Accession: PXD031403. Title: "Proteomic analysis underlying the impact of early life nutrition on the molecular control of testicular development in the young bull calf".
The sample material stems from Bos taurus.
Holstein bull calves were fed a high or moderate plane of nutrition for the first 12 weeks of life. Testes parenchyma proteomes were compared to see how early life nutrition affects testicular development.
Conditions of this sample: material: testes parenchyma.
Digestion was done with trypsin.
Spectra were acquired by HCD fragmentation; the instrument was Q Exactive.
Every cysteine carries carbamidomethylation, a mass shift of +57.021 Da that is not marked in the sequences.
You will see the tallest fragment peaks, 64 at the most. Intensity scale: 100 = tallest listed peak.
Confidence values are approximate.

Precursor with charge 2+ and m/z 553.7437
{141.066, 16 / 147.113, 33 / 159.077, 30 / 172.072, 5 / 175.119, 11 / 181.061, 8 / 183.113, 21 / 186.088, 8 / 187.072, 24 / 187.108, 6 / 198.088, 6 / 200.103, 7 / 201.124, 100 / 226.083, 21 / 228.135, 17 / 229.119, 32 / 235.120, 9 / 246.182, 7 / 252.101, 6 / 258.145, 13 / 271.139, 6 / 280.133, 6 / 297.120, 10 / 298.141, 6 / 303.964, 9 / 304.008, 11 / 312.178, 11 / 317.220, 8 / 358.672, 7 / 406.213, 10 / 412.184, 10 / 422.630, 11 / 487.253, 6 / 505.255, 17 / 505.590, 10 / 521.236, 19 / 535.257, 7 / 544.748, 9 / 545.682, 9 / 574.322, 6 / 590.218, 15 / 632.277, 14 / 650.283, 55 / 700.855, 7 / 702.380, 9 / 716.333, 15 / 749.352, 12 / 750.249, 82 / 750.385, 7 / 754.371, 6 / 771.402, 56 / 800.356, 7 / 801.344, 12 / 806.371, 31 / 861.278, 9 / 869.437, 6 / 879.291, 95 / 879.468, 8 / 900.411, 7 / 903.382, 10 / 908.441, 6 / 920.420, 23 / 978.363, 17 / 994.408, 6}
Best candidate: GENGVEDCVK 99%
PTMs: only the fixed ones
Calculated mass: 1105.4710 Da
Mass error: +1.7 ppm
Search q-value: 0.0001
Taxon: Bos taurus
Ion assignments:
* 147.113 = y1
* 246.182 = y2
* 406.213 = y3
* 521.236 = y4
* 650.283 = y5
* 749.352 = y6
* 806.371 = y7
* 920.420 = y8
* 187.072 = b2
* 632.277 = y5-H2O
* 903.382 = y8-NH3
* 159.077 = a2
* 271.139 = NGV internal